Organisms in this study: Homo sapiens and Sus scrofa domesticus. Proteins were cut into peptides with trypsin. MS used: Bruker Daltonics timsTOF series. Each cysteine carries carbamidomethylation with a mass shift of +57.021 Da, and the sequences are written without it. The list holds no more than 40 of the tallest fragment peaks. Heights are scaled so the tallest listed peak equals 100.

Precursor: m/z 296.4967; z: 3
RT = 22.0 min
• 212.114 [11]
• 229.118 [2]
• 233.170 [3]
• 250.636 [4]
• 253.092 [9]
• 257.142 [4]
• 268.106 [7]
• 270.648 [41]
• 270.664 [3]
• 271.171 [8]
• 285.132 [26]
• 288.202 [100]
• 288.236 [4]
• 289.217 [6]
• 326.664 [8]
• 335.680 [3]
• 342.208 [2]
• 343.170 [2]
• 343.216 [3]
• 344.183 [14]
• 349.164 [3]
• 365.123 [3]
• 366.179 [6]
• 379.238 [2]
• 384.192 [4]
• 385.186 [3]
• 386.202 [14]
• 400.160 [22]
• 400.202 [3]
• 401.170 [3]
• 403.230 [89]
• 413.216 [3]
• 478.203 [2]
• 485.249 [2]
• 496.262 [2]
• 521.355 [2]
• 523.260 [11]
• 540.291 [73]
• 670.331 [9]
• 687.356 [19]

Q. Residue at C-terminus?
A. Arginine, written R.

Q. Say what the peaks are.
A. {"229.118": "internal-DI", "253.092": "internal-HD", "270.648": "y4 2+", "285.132": "internal-FH", "288.202": "y2", "344.183": "y5 2+", "366.179": "internal-HDI", "386.202": "y3-NH3", "400.160": "internal-FHD", "403.230": "y3", "485.249": "b4", "523.260": "y4-NH3", "540.291": "y4", "670.331": "y5-NH3", "687.356": "y5"}

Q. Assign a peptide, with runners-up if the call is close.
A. SLFHDIR
Match probability: 0.99

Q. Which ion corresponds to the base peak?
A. mz=288.202; ion=y2; description=the last 2 residues (IR), charge 1+

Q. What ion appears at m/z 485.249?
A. m/z 485.249 is labelled b4, which refers to the first 4 residues (SLFH), charge 1+.

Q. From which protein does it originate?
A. Annexin A10 (ANXA10, Q9UJ72, Homo sapiens), residues 296 to 302 (not unique: other genes encoding it, 3).